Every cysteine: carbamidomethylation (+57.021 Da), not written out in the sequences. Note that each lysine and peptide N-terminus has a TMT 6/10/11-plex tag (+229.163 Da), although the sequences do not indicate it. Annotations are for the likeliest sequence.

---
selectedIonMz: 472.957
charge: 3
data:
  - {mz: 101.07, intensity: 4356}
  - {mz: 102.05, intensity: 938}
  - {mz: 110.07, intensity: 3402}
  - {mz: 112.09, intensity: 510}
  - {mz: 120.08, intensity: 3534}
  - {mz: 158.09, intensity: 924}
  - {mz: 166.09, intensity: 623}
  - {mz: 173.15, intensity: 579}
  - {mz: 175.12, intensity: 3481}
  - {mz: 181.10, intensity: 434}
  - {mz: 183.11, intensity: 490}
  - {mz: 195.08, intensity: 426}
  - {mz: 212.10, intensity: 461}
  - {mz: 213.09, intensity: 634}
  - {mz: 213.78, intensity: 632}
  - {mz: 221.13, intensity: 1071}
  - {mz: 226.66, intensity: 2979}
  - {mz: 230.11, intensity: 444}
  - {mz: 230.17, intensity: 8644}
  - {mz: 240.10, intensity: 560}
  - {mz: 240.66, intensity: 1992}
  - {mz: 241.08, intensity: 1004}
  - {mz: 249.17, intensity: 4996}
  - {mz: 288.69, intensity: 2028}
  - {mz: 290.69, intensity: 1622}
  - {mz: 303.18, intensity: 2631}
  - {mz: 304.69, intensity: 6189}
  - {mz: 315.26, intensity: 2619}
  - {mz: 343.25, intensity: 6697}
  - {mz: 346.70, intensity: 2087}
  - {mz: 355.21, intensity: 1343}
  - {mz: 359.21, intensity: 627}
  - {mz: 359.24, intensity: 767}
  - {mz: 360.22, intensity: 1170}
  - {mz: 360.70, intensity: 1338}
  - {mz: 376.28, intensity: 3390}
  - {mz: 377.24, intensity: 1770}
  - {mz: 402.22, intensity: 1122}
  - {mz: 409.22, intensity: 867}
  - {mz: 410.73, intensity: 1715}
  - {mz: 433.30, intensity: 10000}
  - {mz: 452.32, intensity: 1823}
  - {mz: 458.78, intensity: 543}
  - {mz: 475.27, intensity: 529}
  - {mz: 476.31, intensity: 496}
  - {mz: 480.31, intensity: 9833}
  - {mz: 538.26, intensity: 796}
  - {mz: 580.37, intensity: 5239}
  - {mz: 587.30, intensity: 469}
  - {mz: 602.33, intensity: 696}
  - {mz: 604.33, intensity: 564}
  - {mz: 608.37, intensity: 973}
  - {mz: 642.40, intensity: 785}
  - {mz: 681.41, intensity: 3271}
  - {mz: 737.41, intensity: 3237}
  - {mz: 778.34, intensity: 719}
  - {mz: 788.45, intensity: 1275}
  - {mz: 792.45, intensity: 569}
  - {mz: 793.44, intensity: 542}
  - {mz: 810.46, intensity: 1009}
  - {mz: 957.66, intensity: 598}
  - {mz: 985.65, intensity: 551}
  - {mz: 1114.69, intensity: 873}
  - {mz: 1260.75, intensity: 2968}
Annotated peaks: 175.12 (y1), 303.18 (y2), 602.33 (y5), 343.25 (b1), 985.65 (b5), 1114.69 (b6), 158.09 (y1-NH3), 315.26 (a1), 957.66 (a5), 101.07 (imm Q), 102.05 (imm E), 112.09 (imm R-NH3), 230.17 (cleaved tag)
Assignment: LDKGLEQR
Certainty: very likely, 90%
PTMs: only the fixed ones
Formula: C56[13C]8H111N15[15N]2O18
Intensity explained: 26%
Cleavages seen: 5 of 7
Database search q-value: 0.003
Protein's organism: Homo sapiens
Order not fixed by the main ion series: D2-K3, G4-L5

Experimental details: Sample organism: Homo sapiens. Conditions of this sample: material: esophageal biopsy; multiplexed: Barrett's esophagus, paired adjacent normal and non-Barrett's control biopsies. Digestion: trypsin. Tandem mass spectra were obtained on Q Exactive HF-X. These are deconvoluted peaks, so an ion of higher charge, the precursor included, can appear at its 1+ m/z.